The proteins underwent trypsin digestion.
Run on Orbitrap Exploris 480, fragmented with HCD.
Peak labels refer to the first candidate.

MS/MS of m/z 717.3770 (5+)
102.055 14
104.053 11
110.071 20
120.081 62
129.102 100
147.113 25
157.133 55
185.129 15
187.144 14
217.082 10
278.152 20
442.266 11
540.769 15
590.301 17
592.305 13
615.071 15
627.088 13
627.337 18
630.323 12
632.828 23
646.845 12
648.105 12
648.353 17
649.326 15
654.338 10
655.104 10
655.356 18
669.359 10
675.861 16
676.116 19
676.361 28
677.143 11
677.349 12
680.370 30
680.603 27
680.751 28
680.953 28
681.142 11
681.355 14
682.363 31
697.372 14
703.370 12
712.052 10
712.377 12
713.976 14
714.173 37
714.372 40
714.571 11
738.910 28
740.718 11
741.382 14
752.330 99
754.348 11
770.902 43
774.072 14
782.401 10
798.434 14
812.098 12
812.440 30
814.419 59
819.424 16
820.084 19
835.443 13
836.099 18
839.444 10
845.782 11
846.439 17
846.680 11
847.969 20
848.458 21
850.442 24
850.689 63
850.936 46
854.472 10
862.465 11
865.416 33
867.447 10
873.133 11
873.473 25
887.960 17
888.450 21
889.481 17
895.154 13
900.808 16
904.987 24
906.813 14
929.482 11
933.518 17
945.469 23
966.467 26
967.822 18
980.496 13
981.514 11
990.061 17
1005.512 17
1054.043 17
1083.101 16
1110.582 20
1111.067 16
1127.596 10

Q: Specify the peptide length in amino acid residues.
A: Its length is 31 residues.

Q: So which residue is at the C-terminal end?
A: Lysine, symbol K.

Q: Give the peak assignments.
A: 147.113: y1 +K, 278.152: y2 +M, 649.326: y5 +EEL, 752.330: y6 +C, 865.416: y7 +L, 966.467: y8 +T, 770.902: y13^2, 814.419: y14^2 +S, 887.960: y15^2 +F, 592.305: y15^3, 630.323: y16^3 +N, 980.496: y17^2 +A, 1054.043: y18^2 +F, 1110.582: y19^2 +I, 740.718: y19^3, 819.424: y21^3 +HV, 185.129: b2 +AI, 442.266: b4 +KE, 798.434: b7 +QLD, 1127.596: b10 +SLE, 632.828: b11^2 +H, 682.363: b12^2 +V, 738.910: b13^2 +I, 812.440: b14^2 +F, 847.969: b15^2 +A, 904.987: b16^2 +N, 835.443: b22^3, 873.133: b23^3 +I, 906.813: b24^3 +T, 129.102: y1-H2O, 867.447: b8-H2O, 981.514: b9-NH3, 839.444: b15-NH3^2, 157.133: a2, 713.976: p-NH3^5, 102.055: Imm-E, 104.053: Imm-M, 110.071: Imm-H, 120.081: Imm-F, 714.173: p-NH3^5+i, 714.372: p-NH3^5+2i, 714.571: p-NH3^5+3i, 873.473: b23^3+i

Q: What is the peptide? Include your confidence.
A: AIKEQLDSLEHVIFANFSHRPAITLCEELMK, firm